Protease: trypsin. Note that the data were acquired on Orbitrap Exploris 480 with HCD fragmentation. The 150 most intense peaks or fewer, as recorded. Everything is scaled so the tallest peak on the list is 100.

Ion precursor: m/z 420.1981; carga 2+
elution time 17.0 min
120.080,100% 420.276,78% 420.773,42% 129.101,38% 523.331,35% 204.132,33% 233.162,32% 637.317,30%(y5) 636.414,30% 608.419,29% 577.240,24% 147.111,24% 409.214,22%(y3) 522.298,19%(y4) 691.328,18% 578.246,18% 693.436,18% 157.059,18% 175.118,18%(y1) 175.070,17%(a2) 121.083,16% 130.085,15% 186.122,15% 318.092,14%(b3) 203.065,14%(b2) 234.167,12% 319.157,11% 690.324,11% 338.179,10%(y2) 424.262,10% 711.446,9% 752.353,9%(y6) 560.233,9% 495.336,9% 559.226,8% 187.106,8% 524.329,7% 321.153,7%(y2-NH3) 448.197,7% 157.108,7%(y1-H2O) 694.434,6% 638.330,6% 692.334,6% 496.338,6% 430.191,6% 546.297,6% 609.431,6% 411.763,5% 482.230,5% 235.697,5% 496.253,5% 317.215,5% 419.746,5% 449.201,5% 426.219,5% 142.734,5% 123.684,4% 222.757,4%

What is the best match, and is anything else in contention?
{"SDDLAYR": 0.99}